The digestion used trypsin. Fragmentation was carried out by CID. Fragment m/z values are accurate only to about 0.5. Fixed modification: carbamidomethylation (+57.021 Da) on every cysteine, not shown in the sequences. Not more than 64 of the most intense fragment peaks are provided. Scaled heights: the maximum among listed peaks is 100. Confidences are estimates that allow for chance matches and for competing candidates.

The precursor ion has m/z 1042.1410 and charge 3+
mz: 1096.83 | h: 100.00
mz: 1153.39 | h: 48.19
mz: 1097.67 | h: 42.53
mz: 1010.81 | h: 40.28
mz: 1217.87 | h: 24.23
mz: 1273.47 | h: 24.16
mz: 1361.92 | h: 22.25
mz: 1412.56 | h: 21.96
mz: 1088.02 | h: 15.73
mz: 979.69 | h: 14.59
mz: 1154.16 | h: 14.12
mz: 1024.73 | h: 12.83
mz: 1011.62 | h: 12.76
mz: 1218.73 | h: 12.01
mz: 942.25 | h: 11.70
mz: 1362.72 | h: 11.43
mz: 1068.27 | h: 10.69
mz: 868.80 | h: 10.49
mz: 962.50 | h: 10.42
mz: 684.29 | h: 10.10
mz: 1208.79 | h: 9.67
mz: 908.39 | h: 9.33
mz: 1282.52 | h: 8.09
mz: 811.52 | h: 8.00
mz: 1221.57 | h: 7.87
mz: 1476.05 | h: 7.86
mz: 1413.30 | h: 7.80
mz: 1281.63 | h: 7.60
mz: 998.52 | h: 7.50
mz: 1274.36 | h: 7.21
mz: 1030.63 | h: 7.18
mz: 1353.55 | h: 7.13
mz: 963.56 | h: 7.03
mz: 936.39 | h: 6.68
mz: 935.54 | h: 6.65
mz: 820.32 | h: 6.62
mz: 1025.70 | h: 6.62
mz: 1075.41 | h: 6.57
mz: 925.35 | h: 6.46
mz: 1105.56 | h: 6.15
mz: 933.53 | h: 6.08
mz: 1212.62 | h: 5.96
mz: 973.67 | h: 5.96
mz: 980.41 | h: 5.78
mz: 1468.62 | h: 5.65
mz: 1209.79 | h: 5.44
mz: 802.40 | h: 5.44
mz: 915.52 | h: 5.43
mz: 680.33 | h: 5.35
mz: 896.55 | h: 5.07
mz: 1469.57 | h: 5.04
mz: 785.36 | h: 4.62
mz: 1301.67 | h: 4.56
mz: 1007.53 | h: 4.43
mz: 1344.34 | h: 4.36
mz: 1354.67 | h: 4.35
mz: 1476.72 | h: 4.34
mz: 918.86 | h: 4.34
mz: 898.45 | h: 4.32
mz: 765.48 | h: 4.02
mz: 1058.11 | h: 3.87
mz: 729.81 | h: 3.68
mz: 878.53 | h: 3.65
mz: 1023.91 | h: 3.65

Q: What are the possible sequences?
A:
1. STLTCQEIGDGNLNYVFHIYDQEHDR, probability 0.99

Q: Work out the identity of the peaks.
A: y_5 at 684.29 | b_7 at 820.32 | y_13 2+ at 868.80 | y_22 3+ at 908.39 | b_8-H2O at 915.52 | b_8 at 933.53 | y_7 at 962.50 | y_7 M+1 at 963.56 | y_24 3+ at 979.69 | y_16 2+ at 1010.81 | y_17 2+ at 1068.27 | y_8 at 1075.41 | y_18 2+ at 1096.83 | b_10 at 1105.56 | y_19 2+ at 1153.39 | y_20-H2O 2+ at 1208.79 | y_9 at 1212.62 | y_20 2+ at 1217.87 | y_21 2+ at 1281.63 | y_22 2+ at 1361.92 | y_23 2+ at 1412.56